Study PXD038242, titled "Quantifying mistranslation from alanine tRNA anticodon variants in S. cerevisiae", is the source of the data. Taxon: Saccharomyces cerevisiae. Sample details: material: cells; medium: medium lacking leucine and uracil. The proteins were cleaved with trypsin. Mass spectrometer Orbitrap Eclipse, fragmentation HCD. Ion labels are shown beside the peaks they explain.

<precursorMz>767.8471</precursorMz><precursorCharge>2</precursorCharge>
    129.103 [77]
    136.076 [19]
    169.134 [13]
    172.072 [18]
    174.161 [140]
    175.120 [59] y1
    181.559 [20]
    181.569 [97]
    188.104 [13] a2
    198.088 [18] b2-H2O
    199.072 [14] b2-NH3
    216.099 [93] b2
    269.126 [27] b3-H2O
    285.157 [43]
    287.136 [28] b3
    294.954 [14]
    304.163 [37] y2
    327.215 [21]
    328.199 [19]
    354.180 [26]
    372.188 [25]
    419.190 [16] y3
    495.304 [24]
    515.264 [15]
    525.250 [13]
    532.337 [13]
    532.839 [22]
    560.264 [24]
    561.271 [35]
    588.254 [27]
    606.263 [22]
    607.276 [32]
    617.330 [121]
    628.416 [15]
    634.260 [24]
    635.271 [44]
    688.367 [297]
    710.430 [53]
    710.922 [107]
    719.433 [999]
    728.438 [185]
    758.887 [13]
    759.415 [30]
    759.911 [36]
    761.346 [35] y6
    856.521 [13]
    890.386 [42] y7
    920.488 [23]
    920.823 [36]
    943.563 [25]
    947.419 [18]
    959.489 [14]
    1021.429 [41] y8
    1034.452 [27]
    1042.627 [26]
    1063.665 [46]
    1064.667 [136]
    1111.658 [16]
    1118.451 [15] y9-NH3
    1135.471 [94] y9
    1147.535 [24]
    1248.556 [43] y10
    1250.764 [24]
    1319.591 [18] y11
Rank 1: NTALNMENLDDER
Match probability: 99%
Modifications: none
Molecular formula: C60H99N19O26S
Theoretical neutral mass: 1533.6729 Da
Precursor mass error: +4.4 ppm
Source protein: Guanine nucleotide-binding protein subunit beta 1 (GPB1, Q08886)
Taxon: Saccharomyces cerevisiae
Observed mass: 1533.680 Da
Stretches of unproven order: N1-T2, N8-D10